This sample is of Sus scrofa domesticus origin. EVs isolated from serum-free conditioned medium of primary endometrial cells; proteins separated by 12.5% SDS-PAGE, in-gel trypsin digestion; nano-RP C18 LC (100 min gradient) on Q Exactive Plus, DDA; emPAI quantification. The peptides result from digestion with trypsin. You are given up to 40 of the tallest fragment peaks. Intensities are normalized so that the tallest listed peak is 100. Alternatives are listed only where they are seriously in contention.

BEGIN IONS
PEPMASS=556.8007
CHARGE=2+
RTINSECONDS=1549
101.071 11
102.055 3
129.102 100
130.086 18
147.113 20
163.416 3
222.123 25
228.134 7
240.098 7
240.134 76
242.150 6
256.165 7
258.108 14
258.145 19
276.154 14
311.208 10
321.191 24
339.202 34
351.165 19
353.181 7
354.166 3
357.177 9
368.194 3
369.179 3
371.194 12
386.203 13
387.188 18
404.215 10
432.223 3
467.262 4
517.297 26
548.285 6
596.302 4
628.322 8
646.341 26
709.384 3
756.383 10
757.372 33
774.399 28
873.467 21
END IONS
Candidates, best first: {"[-17.0265]-QKVQELQEK": "confident, 99%"}
Modified residues: cyclisation to pyroglutamate on the N-terminus; Precursor error: -0.4 ppm; Intensity explained: 93%; Backbone bonds with an ion: 7 of 8; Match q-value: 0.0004; Neutral mass: 1111.587 Da
Peak annotations: imm(Q) = 101.07; imm(E) = 102.06; y1-H2O = 129.10; y1-NH3 = 130.09; y1 = 147.11; b2-H2O = 222.12; int VQ = 228.13; int QE-H2O = 240.10; b2 = 240.13; int LQ = 242.15; int QE = 258.11; y2-H2O = 258.15; y2 = 276.15; a3 = 311.21; b3-H2O = 321.19; b3 = 339.20; int QEL-H2O = 353.18; int VQE = 357.18; int QEL = 371.19; y3-H2O = 386.20; y3-NH3 = 387.19; y3 = 404.22; b4 = 467.26; y4 = 517.30; precursor-NH3++ = 548.29; b5 = 596.30; y5 = 646.34; b6 = 709.38; y6-H2O = 756.38; y6-NH3 = 757.37; y6 = 774.40; y7 = 873.47